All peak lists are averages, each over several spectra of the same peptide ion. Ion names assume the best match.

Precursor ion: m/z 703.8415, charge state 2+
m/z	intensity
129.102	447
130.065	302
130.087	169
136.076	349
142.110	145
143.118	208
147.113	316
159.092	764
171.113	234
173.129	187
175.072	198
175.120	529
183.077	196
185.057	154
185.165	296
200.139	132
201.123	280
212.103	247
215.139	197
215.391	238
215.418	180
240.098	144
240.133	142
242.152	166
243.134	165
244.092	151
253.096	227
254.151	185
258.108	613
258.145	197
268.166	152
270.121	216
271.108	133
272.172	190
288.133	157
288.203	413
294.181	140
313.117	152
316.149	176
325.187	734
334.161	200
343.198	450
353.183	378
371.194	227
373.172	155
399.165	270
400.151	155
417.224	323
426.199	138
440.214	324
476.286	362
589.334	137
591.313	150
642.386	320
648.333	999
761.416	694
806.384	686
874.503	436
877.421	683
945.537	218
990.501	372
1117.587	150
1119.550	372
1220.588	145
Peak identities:
175.120 y1 +R
288.203 y2 +L
476.286 y4 +ST
591.313 y5 +D
648.333 y6 +G
761.416 y7 +L
874.503 y8 +L
945.537 y9 +A
1117.587 y11 +N[Deamidated]G
185.057 b2-H2O
175.072 a2
242.152 internal GAL
244.092 internal N[Deamidated]GA
373.172 internal LGDS
ID: N[Deamidated]SSN[Deamidated]GALLGDSTLR (prob. 99%)
Modifications: deamidation on N1 and deamidation on N4
Chemical formula: C56H95N17O25
Calculated mass: 1405.6685 Da
Backbone bonds with an ion: 9 of 13
Order not shown by the fragments: N1-S3, N4-G5, S11-T12

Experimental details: Species: Escherichia coli. Precursors were fragmented using HCD.